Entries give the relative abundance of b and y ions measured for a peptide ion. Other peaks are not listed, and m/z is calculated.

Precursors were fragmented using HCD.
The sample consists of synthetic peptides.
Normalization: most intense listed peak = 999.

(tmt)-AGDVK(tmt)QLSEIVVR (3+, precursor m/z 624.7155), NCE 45
175.12 999 [y1]
274.19 120 [y2]
301.21 190 [b1]
358.23 90 [b2]
373.26 100 [y3]
465.29 340 [b5^2+]
473.26 959 [b3]
486.34 310 [y4]
529.32 390 [b6^2+]
572.32 170 [b4]
585.87 170 [b7^2+]
615.38 140 [y5]
629.38 290 [b8^2+]
650.91 30 [y9^2+]
693.90 490 [b9^2+]
700.45 120 [y10^2+]
702.41 150 [y6]
750.45 50 [b10^2+]
786.47 40 [y12^2+]
815.50 150 [y7]
849.51 30 [b12^2+]
943.56 100 [y8]
1057.64 10 [b6]
1170.72 10 [b7]
1300.81 10 [y9]
1386.80 10 [b9]

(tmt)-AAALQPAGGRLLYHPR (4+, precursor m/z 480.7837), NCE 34
175.12 20 [y1]
272.17 40 [y2]
301.21 10 [b1]
372.24 70 [b2]
409.23 20 [y3]
412.90 100 [y11^3+]
443.28 559 [b3]
534.81 100 [y9^2+]
556.37 300 [b4]
570.33 170 [y10^2+]
572.29 10 [y4]
618.85 999 [y11^2+]
682.88 30 [y12^2+]
684.42 60 [b5]
798.46 10 [y6]

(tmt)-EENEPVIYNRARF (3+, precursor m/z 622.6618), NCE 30
166.09 10 [y1]
275.17 10 [y4^2+]
322.19 20 [y2]
332.19 10 [y5^2+]
359.21 70 [b1]
393.22 50 [y3]
413.72 20 [y6^2+]
470.26 30 [y7^2+]
488.26 90 [b2]
568.32 999 [y9^2+]
602.30 150 [b3]
663.37 10 [y5]
689.86 70 [y11^2+]
731.34 569 [b4]
754.39 60 [y12^2+]
772.90 30 [b11^2+]
826.43 20 [y6]
828.39 10 [b5]
927.46 120 [b6]
1040.55 30 [b7]

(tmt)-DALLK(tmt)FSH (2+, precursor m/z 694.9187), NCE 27
156.08 150 [y1]
243.11 80 [y2]
345.20 270 [b1]
390.18 100 [y3]
416.23 140 [b2]
500.33 230 [b5^2+]
529.32 150 [b3]
573.87 340 [b6^2+]
617.38 999 [b7^2+]
642.40 170 [b4]
747.44 130 [y4]
860.52 100 [y5]
999.66 60 [b5]
1044.64 170 [y7]
1146.73 60 [b6]

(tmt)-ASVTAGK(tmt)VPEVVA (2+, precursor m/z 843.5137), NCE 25
288.19 10 [y3]
301.21 130 [b1]
388.24 80 [b2]
487.31 180 [b3]
514.29 240 [y5]
537.34 160 [b7^2+]
586.87 719 [b8^2+]
588.36 90 [b4]
613.36 30 [y6]
635.40 10 [b9^2+]
659.39 100 [b5]
699.92 480 [b10^2+]
716.41 30 [b6]
749.46 789 [b11^2+]
798.99 999 [b12^2+]
1027.63 80 [y8]
1073.67 50 [b7]
1098.67 30 [y9]
1172.74 120 [b8]
1199.72 70 [y10]
1385.82 40 [y12]

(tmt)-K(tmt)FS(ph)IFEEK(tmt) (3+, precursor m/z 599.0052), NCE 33
294.22 619 [b1^2+]
367.75 709 [b2^2+]
376.28 919 [y1]
451.25 150 [b3^2+]
505.32 939 [y2]
507.79 60 [b4^2+]
581.33 270 [b5^2+]
587.43 160 [b1]
634.36 959 [y3]
645.85 210 [b6^2+]
710.37 60 [b7^2+]
781.43 999 [y4]
894.51 509 [y5]

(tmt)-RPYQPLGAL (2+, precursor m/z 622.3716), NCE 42
132.10 270 [y1]
203.14 130 [y2]
260.16 30 [y3]
386.27 250 [b1]
387.73 819 [b4^2+]
436.25 999 [b5^2+]
470.30 130 [y5]
483.32 20 [b2]
492.80 300 [b6^2+]
521.31 460 [b7^2+]
556.82 70 [b8^2+]
646.39 180 [b3]
774.45 280 [b4]
858.47 10 [y8]
871.50 20 [b5]
984.58 30 [b6]
1041.60 60 [b7]

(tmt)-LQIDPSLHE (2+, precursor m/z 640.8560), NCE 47
148.06 20 [y1]
285.12 519 [y2]
343.25 529 [b1]
398.20 30 [y3]
471.31 999 [b2]
485.24 20 [y4]
582.29 30 [y5]
584.40 220 [b3]
699.42 979 [b4]
796.48 50 [b5]
883.51 100 [b6]

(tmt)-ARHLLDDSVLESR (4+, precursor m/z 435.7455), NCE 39
175.12 180 [y1]
252.64 30 [y4^2+]
262.15 430 [y2]
297.69 50 [b3^2+]
301.21 20 [b1]
312.53 20 [b6^3+]
354.23 80 [b4^2+]
391.19 380 [y3]
410.77 80 [b5^2+]
457.31 30 [b2]
468.28 370 [b6^2+]
504.28 470 [y4]
525.80 999 [b7^2+]
569.31 290 [b8^2+]
594.37 10 [b3]
603.35 20 [y5]
618.85 20 [b9^2+]
1050.59 20 [b7]
1137.62 10 [b8]

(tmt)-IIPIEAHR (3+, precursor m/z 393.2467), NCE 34
156.59 20 [y2^2+]
175.12 160 [y1]
192.11 20 [y3^2+]
312.18 60 [y2]
343.25 320 [b1]
361.70 20 [y6^2+]
383.21 200 [y3]
456.34 999 [b2]
512.26 390 [y4]
553.39 10 [b3]
625.34 70 [y5]
666.48 40 [b4]
722.39 30 [y6]

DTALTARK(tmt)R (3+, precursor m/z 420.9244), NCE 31
175.12 300 [y1]
217.08 160 [b2]
288.12 70 [b3]
380.26 60 [y4^2+]
430.79 410 [y5^2+]
487.33 639 [y6^2+]
522.85 999 [y7^2+]
543.83 100 [b8^2+]
573.37 50 [y8^2+]

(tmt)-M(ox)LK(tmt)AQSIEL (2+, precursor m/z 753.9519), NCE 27
261.14 20 [y2]
374.23 20 [y3]
377.21 80 [b1]
459.80 50 [b4^2+]
461.26 10 [y4]
490.29 40 [b2]
523.83 230 [b5^2+]
567.34 270 [b6^2+]
589.32 20 [y5]
623.88 729 [b7^2+]
688.40 999 [b8^2+]
847.55 20 [b3]
918.58 10 [b4]
1017.61 30 [y7]
1130.70 40 [y8]

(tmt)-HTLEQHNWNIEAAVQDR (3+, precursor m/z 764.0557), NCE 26
175.12 240 [y1]
290.15 30 [y2]
367.23 60 [b1]
418.20 100 [y3]
419.73 60 [b5^2+]
468.28 30 [b2]
488.26 340 [b6^2+]
517.27 80 [y4]
545.29 999 [b7^2+]
581.36 70 [b3]
588.31 160 [y5]
638.33 420 [b8^2+]
659.35 330 [y6]
695.35 599 [b9^2+]
710.40 320 [b4]
726.85 200 [y12^2+]
751.89 430 [b10^2+]
788.39 659 [y7]
790.88 100 [y13^2+]
816.41 310 [b11^2+]
838.46 470 [b5]
851.93 180 [b12^2+]
887.45 170 [b13^2+]
901.47 320 [y8]
936.98 70 [b14^2+]
975.52 519 [b6]
1001.01 40 [b15^2+]
1015.52 490 [y9]
1058.52 100 [b16^2+]
1089.56 50 [b7]
1201.60 370 [y10]
1315.64 250 [y11]

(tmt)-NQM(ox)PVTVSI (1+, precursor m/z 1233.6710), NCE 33
219.13 40 [y2]
344.21 350 [b1]
419.25 20 [y4]
472.27 999 [b2]
615.37 120 [y6]
619.31 749 [b3]
716.36 50 [b4]
815.43 280 [b5]
916.48 360 [b6]
1015.54 220 [b7]
1102.58 80 [b8]